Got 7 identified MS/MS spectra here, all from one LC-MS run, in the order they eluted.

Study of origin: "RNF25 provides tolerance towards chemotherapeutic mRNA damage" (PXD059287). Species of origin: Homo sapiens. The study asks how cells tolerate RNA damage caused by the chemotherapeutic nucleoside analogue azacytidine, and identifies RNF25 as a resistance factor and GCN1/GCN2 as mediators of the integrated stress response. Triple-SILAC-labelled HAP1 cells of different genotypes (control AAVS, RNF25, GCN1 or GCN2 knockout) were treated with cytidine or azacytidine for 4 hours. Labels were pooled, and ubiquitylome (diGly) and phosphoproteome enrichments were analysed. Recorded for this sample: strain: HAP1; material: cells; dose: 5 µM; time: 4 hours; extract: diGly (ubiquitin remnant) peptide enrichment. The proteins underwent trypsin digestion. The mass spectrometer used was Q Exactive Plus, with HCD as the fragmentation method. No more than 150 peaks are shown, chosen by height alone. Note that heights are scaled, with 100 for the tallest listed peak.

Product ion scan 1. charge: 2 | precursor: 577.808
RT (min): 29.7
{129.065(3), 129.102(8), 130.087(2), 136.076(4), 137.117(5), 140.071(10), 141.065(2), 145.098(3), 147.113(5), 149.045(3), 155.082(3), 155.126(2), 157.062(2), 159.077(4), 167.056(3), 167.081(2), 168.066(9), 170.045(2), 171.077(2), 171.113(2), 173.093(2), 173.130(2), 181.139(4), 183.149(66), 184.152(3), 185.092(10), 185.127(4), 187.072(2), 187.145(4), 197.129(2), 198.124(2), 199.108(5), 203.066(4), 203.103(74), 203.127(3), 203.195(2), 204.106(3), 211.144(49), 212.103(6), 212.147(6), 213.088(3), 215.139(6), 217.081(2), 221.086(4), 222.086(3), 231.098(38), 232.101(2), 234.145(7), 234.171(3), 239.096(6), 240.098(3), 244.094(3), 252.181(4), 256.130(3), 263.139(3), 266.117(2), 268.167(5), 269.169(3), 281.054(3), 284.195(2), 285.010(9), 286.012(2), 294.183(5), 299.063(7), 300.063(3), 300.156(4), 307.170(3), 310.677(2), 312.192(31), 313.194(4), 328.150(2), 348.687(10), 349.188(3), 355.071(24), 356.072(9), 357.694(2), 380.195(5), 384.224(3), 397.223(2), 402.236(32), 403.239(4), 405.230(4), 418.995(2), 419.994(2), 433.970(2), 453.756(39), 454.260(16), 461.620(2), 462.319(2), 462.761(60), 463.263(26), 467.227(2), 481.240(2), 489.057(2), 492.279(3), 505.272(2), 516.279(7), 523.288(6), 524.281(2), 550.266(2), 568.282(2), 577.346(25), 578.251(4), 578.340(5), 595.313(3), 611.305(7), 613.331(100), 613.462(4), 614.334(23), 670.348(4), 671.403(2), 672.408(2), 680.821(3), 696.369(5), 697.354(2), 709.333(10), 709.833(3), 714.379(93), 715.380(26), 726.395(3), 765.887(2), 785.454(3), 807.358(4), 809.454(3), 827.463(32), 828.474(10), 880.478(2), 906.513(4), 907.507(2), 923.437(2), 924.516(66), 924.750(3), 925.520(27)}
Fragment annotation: y1 +K at 147.113, y2 +S at 234.145, y4 +PA at 402.236, y5 +N at 516.279, y6 +P at 613.331, y6++ at 307.170, y7 +T at 714.379, y7++ at 357.694, y8 +L at 827.463, y9 +P at 924.516, y9++ at 462.761, b2 +TE at 231.098, b3 +P at 328.150, y1-H2O at 129.102, y1-NH3 at 130.087, y4-H2O at 384.224, y7-H2O at 696.369, y7-NH3 at 697.354, y7-H2O++ at 348.687, y8-H2O at 809.454, y8-H2O++ at 405.230, y9-H2O at 906.513, y9-H2O++ at 453.756, b2-H2O at 213.088, a2 at 203.103, a3 at 300.156, internal AS-H2O at 141.065, internal AS at 159.077, internal TP-CO at 171.113, internal PL-CO at 183.149, internal LT-CO at 187.145, internal LT-H2O at 197.129, internal TP at 199.108, internal PL at 211.144, internal PN at 212.103, internal LT at 215.139, internal PAS at 256.130, internal PLT-H2O at 294.183, internal PLT at 312.192, internal PNPA at 380.195, internal PNPAS at 467.227, internal PLTPN at 523.288, internal PL-CO 13C at 184.152, a2 13C at 204.106, internal PL 13C at 212.147, b2 13C at 232.101, internal PLT 13C at 313.194, y7-H2O++ 13C at 349.188, y4 13C at 403.239, y9-H2O++ 13C at 454.260, y9++ 13C at 463.263, y6 13C at 614.334, y7 13C at 715.380, y9 13C at 925.520
Call: TEPLTPNPASK (firm, 99%)
Theoretical neutral mass: 1153.5979 Da
Organism: Homo sapiens

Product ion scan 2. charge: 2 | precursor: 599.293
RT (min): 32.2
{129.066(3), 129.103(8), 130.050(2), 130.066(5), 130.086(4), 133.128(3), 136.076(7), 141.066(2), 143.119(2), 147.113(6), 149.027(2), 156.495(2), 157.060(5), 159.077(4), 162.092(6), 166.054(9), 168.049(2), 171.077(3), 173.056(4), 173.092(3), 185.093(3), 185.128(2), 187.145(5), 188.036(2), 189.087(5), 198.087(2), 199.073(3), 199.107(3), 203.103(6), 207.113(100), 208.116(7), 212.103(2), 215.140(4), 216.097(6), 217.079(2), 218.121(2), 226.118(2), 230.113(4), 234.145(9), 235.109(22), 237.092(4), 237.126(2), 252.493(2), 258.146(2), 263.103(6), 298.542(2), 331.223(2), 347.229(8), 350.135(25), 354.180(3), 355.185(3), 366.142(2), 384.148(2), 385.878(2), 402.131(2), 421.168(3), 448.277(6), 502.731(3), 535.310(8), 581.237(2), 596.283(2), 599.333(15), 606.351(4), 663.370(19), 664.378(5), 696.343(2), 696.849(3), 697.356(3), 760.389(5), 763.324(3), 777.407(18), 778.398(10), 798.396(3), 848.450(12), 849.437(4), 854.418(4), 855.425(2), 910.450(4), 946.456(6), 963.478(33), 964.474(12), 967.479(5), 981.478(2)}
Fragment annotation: y1 +K at 147.113, y2 +S at 234.145, y3 +L at 347.229, y4 +T at 448.277, y5 +S at 535.310, y6 +A at 606.351, y7 +G at 663.370, y8 +N at 777.407, y9 +A at 848.450, y10 +D at 963.478, b2 +SF at 235.109, b3 +D at 350.135, b4 +A at 421.168, y1-H2O at 129.103, y1-NH3 at 130.086, y8-NH3 at 760.389, y10-NH3 at 946.456, a2 at 207.113, internal GA at 129.066, internal AS-H2O at 141.066, internal AS at 159.077, internal ST-H2O at 171.077, internal TL-CO at 187.145, internal ST at 189.087, internal GAS-H2O at 198.087, internal TL at 215.140, internal GAS at 216.097, internal FD at 263.103, a2 13C at 208.116, y7 13C at 664.378, y10 13C at 964.474
Call: SFDANGASTLSK (firm, 99%)
Theoretical neutral mass: 1196.5673 Da
Organism: Homo sapiens

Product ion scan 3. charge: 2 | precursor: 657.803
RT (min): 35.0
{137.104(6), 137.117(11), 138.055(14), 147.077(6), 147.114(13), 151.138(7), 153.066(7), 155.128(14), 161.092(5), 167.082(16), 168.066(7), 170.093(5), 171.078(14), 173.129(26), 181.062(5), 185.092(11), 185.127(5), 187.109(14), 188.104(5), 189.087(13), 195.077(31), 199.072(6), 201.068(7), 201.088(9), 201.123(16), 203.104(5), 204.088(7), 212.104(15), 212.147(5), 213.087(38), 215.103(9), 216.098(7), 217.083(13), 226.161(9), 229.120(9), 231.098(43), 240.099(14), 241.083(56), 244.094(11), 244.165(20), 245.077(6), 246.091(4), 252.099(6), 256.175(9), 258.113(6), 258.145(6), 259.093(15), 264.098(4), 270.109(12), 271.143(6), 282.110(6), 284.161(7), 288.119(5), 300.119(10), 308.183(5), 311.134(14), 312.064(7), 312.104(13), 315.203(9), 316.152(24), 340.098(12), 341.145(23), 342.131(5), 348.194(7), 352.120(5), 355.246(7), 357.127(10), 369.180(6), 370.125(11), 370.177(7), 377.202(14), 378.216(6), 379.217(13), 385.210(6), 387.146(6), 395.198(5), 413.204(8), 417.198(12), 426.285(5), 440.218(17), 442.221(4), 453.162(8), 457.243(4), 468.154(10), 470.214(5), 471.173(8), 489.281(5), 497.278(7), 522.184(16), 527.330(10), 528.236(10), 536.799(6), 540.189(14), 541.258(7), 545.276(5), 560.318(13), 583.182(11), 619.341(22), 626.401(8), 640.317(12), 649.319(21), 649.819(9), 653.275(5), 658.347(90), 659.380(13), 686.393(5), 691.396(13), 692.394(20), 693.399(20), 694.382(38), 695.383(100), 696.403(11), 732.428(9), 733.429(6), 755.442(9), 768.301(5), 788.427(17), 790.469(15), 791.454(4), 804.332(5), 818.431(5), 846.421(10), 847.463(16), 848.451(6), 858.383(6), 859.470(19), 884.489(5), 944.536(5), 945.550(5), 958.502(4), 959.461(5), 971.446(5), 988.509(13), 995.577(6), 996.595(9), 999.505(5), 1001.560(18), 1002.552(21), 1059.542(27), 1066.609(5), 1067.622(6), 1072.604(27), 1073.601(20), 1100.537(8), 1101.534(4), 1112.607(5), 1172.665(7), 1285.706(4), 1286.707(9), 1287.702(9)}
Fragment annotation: y1 +K at 147.114, y3 +TE at 377.202, y4 +K[+114.0429] at 619.341, y5 +L at 732.428, y6 +D at 847.463, b2 +[-17.0265]-QC[+125.0477] at 340.098, b3 +Q at 468.154, b4 +D at 583.182, y2-H2O at 258.145, y7-NH3 at 958.502, a2 at 312.104, y5 13C at 733.429
Call: [-17.0265]-QC[+125.0477]QDLK[+114.0429]TEK (good, 90%)
Organism: Homo sapiens

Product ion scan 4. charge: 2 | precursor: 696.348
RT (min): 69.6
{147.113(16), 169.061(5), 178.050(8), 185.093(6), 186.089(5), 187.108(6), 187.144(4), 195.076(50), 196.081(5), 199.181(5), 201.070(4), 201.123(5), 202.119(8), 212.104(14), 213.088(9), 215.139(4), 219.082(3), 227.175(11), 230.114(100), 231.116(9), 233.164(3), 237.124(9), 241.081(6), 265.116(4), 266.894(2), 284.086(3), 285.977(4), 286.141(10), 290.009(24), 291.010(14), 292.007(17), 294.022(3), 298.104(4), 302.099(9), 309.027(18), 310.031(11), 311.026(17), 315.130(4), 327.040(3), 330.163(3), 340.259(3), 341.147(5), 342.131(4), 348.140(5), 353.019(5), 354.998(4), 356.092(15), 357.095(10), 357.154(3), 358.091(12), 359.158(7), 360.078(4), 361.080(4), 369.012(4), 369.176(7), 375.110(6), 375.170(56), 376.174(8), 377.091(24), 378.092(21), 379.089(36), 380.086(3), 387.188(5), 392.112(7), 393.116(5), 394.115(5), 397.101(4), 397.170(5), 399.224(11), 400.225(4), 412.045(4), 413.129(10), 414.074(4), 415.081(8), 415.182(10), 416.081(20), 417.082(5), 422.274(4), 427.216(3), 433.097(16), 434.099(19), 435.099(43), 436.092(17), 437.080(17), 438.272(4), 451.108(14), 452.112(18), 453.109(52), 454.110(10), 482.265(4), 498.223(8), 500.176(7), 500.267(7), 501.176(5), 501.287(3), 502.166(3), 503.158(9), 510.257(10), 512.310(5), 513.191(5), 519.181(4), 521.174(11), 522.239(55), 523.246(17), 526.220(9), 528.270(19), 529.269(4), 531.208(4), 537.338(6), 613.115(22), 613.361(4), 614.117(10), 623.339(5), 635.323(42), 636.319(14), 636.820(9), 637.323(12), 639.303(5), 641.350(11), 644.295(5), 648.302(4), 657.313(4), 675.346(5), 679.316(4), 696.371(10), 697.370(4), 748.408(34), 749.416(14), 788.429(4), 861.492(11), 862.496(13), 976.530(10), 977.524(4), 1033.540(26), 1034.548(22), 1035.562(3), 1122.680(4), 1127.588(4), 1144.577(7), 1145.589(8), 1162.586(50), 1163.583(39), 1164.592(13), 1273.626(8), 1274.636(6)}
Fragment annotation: y1 +K at 147.113, y2 +C[+125.0477] at 375.170, y3 +F at 522.239, y4 +L at 635.323, y5 +L at 748.408, y6 +I at 861.492, y8 +GD at 1033.540, y9 +E at 1162.586, b2 +TQ at 230.114, b3 +E at 359.158, b5 +GD at 531.208, b6 +I at 644.295, y9-H2O at 1144.577, y10-NH3 at 1273.626, b2-H2O at 212.104, b2-NH3 at 213.088, b3-H2O at 341.147, b3-NH3 at 342.131, b5-H2O at 513.191, a2 at 202.119, internal EGD-H2O at 284.086, internal GDI at 286.141, internal EGD at 302.099, internal QEG at 315.130, internal ILL at 340.259, internal GDIL at 399.224, internal EGDI at 415.182, b2 13C at 231.116, y2 13C at 376.174, internal GDIL 13C at 400.225, y3 13C at 523.246, y5 13C at 749.416, y8 13C at 1034.548, y9-H2O 13C at 1145.589, y9 13C at 1163.583, y9 13C2 at 1164.592, y10-NH3 13C at 1274.636
Call: TQEGDILLFC[+125.0477]K (good, 90%)
Organism: Homo sapiens

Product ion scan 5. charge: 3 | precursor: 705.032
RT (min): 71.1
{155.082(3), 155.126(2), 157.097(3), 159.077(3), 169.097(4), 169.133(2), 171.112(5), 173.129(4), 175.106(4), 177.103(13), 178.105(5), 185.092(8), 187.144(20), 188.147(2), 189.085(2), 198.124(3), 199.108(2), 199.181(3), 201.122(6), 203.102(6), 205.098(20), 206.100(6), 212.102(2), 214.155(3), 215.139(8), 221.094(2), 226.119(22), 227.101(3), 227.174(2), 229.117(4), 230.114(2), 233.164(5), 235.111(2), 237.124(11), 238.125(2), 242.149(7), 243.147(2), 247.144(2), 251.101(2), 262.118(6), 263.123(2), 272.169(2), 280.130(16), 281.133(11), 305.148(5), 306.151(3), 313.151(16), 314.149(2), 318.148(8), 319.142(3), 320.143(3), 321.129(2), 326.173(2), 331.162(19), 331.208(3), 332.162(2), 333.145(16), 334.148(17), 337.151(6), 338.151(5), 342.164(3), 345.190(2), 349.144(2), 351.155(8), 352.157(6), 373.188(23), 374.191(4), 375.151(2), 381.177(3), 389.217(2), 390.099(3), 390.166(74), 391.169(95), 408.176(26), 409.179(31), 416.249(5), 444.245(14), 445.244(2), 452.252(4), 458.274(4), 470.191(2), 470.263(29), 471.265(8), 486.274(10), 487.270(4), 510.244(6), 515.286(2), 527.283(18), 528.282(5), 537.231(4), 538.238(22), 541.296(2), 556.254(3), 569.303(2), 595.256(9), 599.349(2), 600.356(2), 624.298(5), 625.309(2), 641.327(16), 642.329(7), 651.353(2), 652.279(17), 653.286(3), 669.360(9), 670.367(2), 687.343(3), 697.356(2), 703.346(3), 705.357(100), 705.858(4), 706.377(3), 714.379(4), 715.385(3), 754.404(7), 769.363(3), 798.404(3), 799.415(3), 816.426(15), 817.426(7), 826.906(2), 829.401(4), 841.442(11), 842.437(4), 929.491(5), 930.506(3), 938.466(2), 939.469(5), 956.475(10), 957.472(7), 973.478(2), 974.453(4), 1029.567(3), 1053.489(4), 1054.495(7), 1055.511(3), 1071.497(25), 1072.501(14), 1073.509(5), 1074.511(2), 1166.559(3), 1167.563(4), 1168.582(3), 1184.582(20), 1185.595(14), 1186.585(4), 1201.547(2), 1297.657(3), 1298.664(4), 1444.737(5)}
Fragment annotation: y4 at 470.263, y5 +G at 527.283, y6 +N at 641.327, y7 +L at 754.404, y8 +S at 841.442, y9 +D at 956.475, y10 +D at 1071.497, y11 +L at 1184.582, y12 +I at 1297.657, y13 +F at 1444.737, b2 +TT at 203.102, b3 +Q at 331.162, b4 +I at 444.245, b5 +P at 541.296, b6 +Q at 669.360, b7 +F at 816.426, y4-H2O at 452.252, y6-NH3 at 624.298, y9-H2O at 938.466, y10-H2O at 1053.489, y11-H2O at 1166.559, y11-NH3 at 1167.563, y15-NH3++ at 826.906, b2-H2O at 185.092, b3-H2O at 313.151, b6-H2O at 651.353, b7-H2O at 798.404, a2 at 175.106, a4 at 416.249, internal PQF at 373.188, internal GPPE at 381.177, internal QFI at 389.217, internal IPQF at 486.274, internal PQFILD at 714.379, b3 13C at 332.162, internal PQF 13C at 374.191, b4 13C at 445.244, y4 13C at 471.265, y5 13C at 528.282, y6 13C at 642.329, b6 13C at 670.367, internal PQFILD 13C at 715.385, b7-H2O 13C at 799.415, b7 13C at 817.426, y9 13C at 957.472, y10 13C at 1072.501, y10 13C2 at 1073.509, y10 13C3 at 1074.511, y11 13C at 1185.595, y12 13C at 1298.664
Call: TTQIPQFILDDSLNGPPEK (firm, 99%)
Theoretical neutral mass: 2112.0739 Da
Organism: Homo sapiens

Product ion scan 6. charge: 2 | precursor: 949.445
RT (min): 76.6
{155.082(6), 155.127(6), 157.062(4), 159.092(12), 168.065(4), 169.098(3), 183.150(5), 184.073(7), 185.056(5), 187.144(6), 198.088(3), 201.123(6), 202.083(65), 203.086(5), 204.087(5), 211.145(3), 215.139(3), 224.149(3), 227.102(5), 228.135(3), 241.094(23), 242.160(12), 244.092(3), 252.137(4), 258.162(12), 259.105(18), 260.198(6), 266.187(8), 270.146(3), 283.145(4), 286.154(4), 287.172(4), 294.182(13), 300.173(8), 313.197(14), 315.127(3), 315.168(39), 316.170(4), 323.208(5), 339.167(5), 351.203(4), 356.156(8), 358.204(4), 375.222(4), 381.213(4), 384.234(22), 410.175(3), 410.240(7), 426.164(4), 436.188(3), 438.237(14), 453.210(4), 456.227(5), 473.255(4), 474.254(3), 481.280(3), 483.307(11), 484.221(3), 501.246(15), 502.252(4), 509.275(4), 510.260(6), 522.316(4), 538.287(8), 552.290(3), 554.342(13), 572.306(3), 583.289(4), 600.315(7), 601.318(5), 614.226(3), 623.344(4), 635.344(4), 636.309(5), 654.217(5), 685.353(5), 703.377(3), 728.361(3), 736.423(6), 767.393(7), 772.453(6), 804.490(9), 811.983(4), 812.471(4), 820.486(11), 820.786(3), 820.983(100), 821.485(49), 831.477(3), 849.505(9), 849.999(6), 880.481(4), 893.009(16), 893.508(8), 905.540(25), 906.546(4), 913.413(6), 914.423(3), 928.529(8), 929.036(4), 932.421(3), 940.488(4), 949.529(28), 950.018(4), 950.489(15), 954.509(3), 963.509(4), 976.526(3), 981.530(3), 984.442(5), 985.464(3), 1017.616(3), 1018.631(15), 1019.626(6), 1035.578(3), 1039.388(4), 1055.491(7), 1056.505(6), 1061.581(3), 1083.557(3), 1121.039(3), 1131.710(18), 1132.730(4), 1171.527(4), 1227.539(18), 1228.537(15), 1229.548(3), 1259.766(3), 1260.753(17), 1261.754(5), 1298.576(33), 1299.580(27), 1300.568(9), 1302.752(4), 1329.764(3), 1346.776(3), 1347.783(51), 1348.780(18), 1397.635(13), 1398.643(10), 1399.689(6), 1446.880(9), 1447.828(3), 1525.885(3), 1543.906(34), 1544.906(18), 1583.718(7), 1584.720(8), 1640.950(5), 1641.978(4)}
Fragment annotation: y2 +IK at 260.198, y3 +D at 375.222, y4 +Y at 538.287, y5 +F at 685.353, y6 +C[+125.0477] at 913.413, y7 +A at 984.442, y8 +A at 1055.491, y10 +GD at 1227.539, y11 +A at 1298.576, y12 +V at 1397.635, y13 +W at 1583.718, b2 +SN at 202.083, b3 +I at 315.168, b4 +W at 501.246, b5 +V at 600.315, b10 at 985.464, b2-H2O at 184.073, b2-NH3 at 185.056, b4-NH3 at 484.221, b5-NH3 at 583.289, a3 at 287.172, a4 at 473.255, internal VAG at 228.135, internal AGD at 244.092, internal FYD at 426.164, imm W at 159.092, b2 13C at 203.086, b3 13C at 316.170, b4 13C at 502.252, b5 13C at 601.318, y6 13C at 914.423, y10 13C at 1228.537, y10 13C2 at 1229.548, y11 13C at 1299.580, y12 13C at 1398.643, y13 13C at 1584.720
Call: SNIWVAGDAAC[+125.0477]FYDIK (good, 90%)
Organism: Homo sapiens

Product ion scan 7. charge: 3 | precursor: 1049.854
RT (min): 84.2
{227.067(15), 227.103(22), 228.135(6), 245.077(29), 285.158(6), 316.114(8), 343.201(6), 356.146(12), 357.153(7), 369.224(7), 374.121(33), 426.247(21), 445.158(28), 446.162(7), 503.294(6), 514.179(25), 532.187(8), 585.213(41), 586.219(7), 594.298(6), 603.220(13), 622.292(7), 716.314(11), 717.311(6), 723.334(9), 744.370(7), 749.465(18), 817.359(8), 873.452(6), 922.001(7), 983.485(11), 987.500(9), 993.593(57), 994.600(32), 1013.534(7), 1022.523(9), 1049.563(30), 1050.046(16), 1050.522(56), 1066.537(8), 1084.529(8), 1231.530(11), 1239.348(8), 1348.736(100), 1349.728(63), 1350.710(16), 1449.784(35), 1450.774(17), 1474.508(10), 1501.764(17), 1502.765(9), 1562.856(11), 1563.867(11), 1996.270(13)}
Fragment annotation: y3 +PPR at 369.224, y4 +G at 426.247, y7 +PLL at 749.465, y9 +PF at 993.593, y12 +PEE at 1348.736, y13 +T at 1449.784, y14 +L at 1562.856, b2 +(ac)-SD at 245.077, b3 +E at 374.121, b4 +A at 445.158, b5 +S at 532.187, b6 +A at 603.220, b7 +I at 716.314, b8 +T at 817.359, b2-H2O at 227.067, b5-H2O at 514.179, b6-H2O at 585.213, internal PE at 227.103, internal DEA at 316.114, internal ASAI at 343.201, internal PEE at 356.146, b4 13C at 446.162, b6-H2O 13C at 586.219, b7 13C at 717.311, y9 13C at 994.600, y12 13C at 1349.728, y14 13C at 1563.867
Call: (ac)-SDEASAITSYEK(gg)FLTPEEPFPLLGPPR (firm, 99%)
Theoretical neutral mass: 3146.5448 Da
Organism: Homo sapiens